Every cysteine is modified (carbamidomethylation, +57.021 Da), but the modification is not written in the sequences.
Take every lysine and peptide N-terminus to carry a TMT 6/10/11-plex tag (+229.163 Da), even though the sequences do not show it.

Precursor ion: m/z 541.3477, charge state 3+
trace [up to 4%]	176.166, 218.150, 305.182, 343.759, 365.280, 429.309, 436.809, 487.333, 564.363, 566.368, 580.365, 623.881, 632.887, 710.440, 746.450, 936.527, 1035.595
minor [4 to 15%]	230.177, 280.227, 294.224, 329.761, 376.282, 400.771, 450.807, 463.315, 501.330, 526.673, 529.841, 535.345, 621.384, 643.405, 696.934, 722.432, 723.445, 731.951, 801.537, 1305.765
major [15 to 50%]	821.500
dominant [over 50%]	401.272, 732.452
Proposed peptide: KVDVTGTSK
Estimated confidence: near certain, 99%
Modifications: only the fixed ones
Molecular formula: C63[13C]12H131N14[15N]3O21
Mass error: +11.9 ppm
Bonds covered: 8 of 8
Precursor neutral mass: 1621.021 Da
Order not shown by the fragments: none
Interpreted peaks: b1²⁺ at 294.224, b2²⁺ at 343.759, y1 at 376.282, b3²⁺ at 401.272, b4²⁺ at 450.807, y2 at 463.315, b5²⁺ at 501.330, b6²⁺ at 529.841, prec-H2O³⁺ at 535.345, y3 at 564.363, b7²⁺ at 580.365, y4 at 621.384, b8²⁺ at 623.881, y5 at 722.432, b3 at 801.537, y6 at 821.500, y7 at 936.527, y8 at 1035.595

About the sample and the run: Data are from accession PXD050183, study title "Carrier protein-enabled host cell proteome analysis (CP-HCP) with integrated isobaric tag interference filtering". Organism(s): Escherichia coli. Recorded for this sample: strain: DH5-alpha; material: cell lysate digest; medium: LB broth. For digestion, trypsin was used. Spectra were acquired by HCD fragmentation; the instrument was Orbitrap Fusion.